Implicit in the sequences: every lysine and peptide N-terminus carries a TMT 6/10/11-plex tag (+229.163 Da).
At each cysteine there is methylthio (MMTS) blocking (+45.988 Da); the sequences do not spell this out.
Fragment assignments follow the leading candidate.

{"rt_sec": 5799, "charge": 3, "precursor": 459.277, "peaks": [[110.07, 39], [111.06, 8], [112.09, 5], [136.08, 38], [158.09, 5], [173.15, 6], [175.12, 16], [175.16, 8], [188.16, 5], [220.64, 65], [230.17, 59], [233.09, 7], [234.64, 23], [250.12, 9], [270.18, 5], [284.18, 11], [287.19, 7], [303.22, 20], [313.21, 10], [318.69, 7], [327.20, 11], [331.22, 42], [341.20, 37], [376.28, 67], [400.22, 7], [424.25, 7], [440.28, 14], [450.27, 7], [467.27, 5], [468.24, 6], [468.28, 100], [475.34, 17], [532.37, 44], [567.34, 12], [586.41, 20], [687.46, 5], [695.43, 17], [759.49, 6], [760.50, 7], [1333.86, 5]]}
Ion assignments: 376.28: y1, 475.34: y2, 532.37: y3, 695.43: y4, 331.22: b1, 468.28: b2, 234.64: b2++, 567.34: b3, 284.18: b3++, 341.20: b4++, 450.27: b2-H2O, 303.22: a1, 440.28: a2, 110.07: H immonium, 136.08: Y immonium, 230.17: cleaved tag
Suggested sequence: THVNYGVK
Match confidence: almost certain, 99%
Not ruled out: none found
Elemental formula: C57[13C]8H104N14[15N]2O16
Calculated monoisotopic mass: 1374.8025 Da
Explained intensity: 69%
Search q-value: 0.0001
Protein match: Trifunctional enzyme subunit alpha, mitochondrial (HADHA, G1SXX5)
Neutral mass: 1374.809 Da

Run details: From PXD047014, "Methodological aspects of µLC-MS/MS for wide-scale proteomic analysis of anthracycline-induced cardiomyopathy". Source species: Oryctolagus cuniculus. Sample details: strain: New Zealand White; material: left ventricular myocardium; tmt channels: daunorubicin-treated and saline control, 3 animals each. The digestion used trypsin. Instrument and fragmentation method: Q Exactive, HCD.